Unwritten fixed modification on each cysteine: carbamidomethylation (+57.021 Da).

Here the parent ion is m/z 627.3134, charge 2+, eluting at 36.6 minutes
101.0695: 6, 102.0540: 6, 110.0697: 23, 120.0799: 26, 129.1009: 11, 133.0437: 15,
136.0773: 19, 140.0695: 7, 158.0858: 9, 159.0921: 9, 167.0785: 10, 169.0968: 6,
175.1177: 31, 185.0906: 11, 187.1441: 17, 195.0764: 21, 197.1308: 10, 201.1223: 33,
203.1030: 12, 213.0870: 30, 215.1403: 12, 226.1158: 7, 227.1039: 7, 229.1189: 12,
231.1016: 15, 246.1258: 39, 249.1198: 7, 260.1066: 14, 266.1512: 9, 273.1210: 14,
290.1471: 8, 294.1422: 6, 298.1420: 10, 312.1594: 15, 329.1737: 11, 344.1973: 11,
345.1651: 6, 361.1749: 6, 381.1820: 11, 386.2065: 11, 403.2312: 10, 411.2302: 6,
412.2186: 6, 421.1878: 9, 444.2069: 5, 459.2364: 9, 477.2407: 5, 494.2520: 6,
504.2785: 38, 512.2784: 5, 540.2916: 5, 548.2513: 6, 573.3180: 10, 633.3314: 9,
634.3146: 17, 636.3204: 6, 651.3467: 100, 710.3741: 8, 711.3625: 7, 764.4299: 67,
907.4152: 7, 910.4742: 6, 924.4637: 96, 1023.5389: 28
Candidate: ETVCIFTLDR
Estimated confidence: 99%
PTMs: only the fixed ones
Molecular formula: C54H88N14O18S
Mass error: +0.1 ppm
Matched intensity: 64%
Backbone bonds with an ion: 8 of 9
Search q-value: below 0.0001
Stretches of unproven order: E1-T2
Peak annotations: y1 (175.12); y2 (290.15); y3 (403.23); y4 (504.28); y5 (651.35); y6 (764.43); y7 (924.46); y8 (1023.54); y8^2 (512.28); b2 (231.10); y2-NH3 (273.12); y3-NH3 (386.21); y5-H2O (633.33); y5-NH3 (634.31); b2-H2O (213.09); b3-H2O (312.16); a1 (102.05); a2 (203.10); TL-CO internal (187.14); TL-H2O internal (197.13); TV internal (201.12); TL internal (215.14); LD internal (229.12); VC internal (260.11); immonium F (120.08); immonium C(cam) (133.04)

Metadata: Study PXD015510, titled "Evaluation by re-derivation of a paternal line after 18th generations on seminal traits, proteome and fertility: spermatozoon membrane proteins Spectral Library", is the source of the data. In terms of species, the sample is from Oryctolagus cuniculus cuniculus. The study asks whether 18 generations of selection for daily growth in a paternal rabbit line changed seminal traits, seminal plasma and sperm proteome, and fertility, comparing two groups re-derived from vitrified embryos. This dataset is the spectral library for spermatozoon membrane proteins, built from a pool of all membrane samples. The sample: strain: paternal line R; material: spermatozoa. enzyme=trypsin. Data were collected on TripleTOF 5600.